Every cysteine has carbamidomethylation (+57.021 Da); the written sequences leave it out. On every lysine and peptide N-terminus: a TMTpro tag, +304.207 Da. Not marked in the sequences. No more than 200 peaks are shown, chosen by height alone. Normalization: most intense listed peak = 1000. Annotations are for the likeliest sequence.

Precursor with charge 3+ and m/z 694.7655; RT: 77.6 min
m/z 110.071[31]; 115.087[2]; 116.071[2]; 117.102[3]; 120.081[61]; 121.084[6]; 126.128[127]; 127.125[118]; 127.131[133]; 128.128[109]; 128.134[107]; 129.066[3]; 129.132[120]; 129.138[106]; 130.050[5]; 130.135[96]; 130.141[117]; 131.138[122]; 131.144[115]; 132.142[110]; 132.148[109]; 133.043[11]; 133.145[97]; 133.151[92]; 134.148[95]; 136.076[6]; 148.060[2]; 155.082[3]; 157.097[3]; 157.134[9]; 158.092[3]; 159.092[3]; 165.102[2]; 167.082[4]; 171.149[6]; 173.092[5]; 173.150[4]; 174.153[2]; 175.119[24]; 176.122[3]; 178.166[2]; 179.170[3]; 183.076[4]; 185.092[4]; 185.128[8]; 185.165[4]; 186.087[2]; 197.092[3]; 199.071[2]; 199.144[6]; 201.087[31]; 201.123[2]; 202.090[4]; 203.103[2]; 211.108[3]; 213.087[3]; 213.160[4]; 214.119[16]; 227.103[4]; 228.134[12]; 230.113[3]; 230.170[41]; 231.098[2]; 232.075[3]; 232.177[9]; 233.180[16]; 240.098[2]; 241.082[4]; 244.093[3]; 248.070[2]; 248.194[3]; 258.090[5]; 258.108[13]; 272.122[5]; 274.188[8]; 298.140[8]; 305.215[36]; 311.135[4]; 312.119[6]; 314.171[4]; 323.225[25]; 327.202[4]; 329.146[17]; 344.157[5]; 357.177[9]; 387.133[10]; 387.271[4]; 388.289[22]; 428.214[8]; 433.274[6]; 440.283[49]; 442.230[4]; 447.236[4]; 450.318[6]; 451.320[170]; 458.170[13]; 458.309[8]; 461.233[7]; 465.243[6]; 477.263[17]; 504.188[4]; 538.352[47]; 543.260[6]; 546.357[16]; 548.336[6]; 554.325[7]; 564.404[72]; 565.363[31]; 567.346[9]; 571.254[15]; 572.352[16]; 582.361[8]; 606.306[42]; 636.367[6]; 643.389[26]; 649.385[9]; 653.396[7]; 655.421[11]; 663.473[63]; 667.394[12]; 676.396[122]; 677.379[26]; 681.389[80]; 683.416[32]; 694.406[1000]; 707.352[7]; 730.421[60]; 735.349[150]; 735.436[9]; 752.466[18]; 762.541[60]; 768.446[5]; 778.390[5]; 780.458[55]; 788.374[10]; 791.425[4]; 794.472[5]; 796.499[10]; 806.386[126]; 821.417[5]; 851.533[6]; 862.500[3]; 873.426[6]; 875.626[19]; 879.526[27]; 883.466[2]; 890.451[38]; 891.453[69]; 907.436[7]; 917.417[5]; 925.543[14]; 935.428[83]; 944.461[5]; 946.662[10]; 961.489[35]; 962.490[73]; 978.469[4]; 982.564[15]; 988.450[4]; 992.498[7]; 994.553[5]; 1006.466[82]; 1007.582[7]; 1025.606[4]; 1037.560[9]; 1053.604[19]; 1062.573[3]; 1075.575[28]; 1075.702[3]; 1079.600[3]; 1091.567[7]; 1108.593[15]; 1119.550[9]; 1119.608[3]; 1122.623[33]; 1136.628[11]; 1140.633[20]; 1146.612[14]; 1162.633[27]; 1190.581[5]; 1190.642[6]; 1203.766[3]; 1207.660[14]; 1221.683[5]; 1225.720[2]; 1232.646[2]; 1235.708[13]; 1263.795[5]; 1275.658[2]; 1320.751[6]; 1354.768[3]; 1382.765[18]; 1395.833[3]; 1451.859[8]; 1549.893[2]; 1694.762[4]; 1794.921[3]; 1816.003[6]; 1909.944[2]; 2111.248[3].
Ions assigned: 126.128 -> reporter | 127.125 -> reporter | 127.131 -> reporter | 128.128 -> reporter | 128.134 -> reporter | 129.132 -> reporter | 129.138 -> reporter | 130.135 -> reporter | 130.141 -> reporter | 131.138 -> reporter | 131.144 -> reporter | 132.142 -> reporter | 132.148 -> reporter | 133.145 -> reporter | 133.151 -> reporter | 134.148 -> reporter | 136.076 -> imm. Y | 305.215 -> cleaved tag | 311.135 -> internal-QEA-H2O | 314.171 -> internal-EAI | 327.202 -> internal-VVQ | 329.146 -> internal-QEA | 357.177 -> internal-VQE | 428.214 -> internal-VQEA | 442.230 -> internal-QEAI | 451.320 -> y1 | 538.352 -> y7 2+ | 564.404 -> y2 | 653.396 -> a3 | 663.473 -> y3 | 681.389 -> b3 | 752.466 -> a4 | 762.541 -> y4 | 780.458 -> b4 | 851.533 -> a5 | 862.500 -> b5-NH3 | 875.626 -> y5 | 879.526 -> b5 | 946.662 -> y6 | 1007.582 -> b6 | 1075.702 -> y7 | 1119.608 -> b7-NH3 | 1136.628 -> b7 | 1190.642 -> b8-NH3 | 1203.766 -> y8 | 1207.660 -> b8 | 1320.751 -> b9
Top candidate: VNYVVQEAIVVIK [98%]
Modifications: only the fixed ones
Chemical formula: C85[13C]14H166N18[15N]4O25
Monoisotopic mass: 2081.2746 Da
Error: +0.1 ppm
Share of listed intensity explained: 45%
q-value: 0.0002
Protein: AP-1 complex subunit beta-1 (Ap1b1, P52303)
Order not fixed by the main ion series: V1-Y3

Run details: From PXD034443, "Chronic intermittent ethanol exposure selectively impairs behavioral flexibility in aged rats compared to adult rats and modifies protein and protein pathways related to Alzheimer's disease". Organism of origin: Rattus norvegicus. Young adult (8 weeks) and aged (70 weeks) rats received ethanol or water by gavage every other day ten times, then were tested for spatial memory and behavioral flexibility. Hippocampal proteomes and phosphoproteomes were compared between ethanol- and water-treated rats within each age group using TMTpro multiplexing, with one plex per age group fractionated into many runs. Experimental condition: material: hippocampus; time: young adult (8 weeks old at start); tmt mix: ethanol gavage and water gavage rats; fraction: 12. Protease for the digest: trypsin. Spectra from Q Exactive HF.